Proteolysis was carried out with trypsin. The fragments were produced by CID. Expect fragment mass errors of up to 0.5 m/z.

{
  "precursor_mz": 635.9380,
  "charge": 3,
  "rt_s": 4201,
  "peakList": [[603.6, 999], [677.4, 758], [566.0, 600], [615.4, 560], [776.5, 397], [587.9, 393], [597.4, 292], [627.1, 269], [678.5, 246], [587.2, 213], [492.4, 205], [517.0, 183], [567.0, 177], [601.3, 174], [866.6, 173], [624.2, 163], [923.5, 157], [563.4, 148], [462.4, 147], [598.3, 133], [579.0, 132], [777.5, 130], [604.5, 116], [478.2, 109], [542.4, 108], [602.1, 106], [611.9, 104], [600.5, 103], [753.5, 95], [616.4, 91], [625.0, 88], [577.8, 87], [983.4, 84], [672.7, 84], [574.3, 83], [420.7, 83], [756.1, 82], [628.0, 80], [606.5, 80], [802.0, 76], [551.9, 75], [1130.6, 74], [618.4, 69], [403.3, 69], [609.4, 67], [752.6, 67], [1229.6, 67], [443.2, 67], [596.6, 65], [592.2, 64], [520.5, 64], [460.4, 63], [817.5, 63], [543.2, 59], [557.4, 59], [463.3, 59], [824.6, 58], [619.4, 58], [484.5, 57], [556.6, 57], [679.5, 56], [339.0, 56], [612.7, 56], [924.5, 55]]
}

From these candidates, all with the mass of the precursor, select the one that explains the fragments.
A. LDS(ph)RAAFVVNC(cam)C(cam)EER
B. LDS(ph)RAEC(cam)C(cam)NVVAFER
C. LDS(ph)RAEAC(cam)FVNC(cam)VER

C, peptide LDS(ph)RAEAC(cam)FVNC(cam)VER. b and y ions matched: 9 for A, 7 for B and 21 for C.

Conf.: very strong, 99%
Identified fragments:
| m/z | ion |
|---|---|
| 403.3 | y3+ |
| 443.2 | b8-H3PO4++ |
| 462.4 | y7++ |
| 492.4 | b8++ |
| 517.0 | b9-H3PO4++ |
| 542.4 | y8++ |
| 563.4 | y4+ |
| 566.0 | b9++ |
| 577.8 | y9++ |
| 603.6 | precursor-H3PO4+++ |
| 606.5 | b10-H2O++ or b5-NH3+ |
| 615.4 | b10++ |
| 672.7 | b11++ |
| 677.4 | y5+ |
| 678.5 | y5+ isotope |
| 756.1 | y12++ |
| 776.5 | y6+ |
| 777.5 | y6+ isotope |
| 802.0 | b13++ |
| 817.5 | b14-H3PO4++ |
| 866.6 | b14++ |
| 923.5 | y7+ |
| 924.5 | y7+ isotope |
| 983.4 | b8+ |
| 1130.6 | b9+ |
| 1229.6 | b10+ |